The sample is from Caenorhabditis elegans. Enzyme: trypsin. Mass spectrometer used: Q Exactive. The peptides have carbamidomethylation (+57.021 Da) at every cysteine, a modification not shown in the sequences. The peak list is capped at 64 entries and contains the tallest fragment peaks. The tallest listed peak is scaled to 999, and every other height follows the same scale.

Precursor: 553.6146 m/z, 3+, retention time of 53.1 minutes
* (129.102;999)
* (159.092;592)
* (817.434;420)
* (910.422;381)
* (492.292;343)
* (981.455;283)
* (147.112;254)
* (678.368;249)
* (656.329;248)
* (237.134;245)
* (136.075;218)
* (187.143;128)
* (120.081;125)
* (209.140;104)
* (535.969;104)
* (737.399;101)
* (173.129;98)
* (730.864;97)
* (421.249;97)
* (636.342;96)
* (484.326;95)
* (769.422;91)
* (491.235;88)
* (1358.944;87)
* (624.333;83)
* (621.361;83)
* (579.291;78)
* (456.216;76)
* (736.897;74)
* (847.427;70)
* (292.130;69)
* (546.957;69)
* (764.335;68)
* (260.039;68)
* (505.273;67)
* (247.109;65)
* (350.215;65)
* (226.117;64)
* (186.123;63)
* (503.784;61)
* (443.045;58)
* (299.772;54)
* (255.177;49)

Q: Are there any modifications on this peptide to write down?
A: No reportable modification.

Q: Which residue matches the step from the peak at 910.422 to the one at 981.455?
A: The separation is 71.033, consistent with alanine (A) at residue mass 71.037.

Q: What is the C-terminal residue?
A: K (lysine).

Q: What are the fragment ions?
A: 147.112 [y1 +K], 624.333 [y5], 910.422 [y8 +GND], 981.455 [y9 +A], 491.235 [y9^2+], 237.134 [b2 +HV], 350.215 [b3 +I], 421.249 [b4 +A], 492.292 [b5 +A], 678.368 [b6 +W], 129.102 [y1-H2O], 209.140 [a2], 120.081 [imm(F)], 159.092 [imm(W)]

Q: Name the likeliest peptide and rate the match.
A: HVIAAWAGNDSDKFK
Posterior probability: 99%

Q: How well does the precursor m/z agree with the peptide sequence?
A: The mass error is +0.4 ppm, as the calculated m/z is 553.6144.

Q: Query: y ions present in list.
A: y1, y5, y8 and y9.

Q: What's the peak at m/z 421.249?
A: The peak at m/z 421.249 comes from b4, that is, the first 4 residues (HVIA), charge 1+.

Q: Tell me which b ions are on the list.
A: b2, b3, b4, b5 and b6.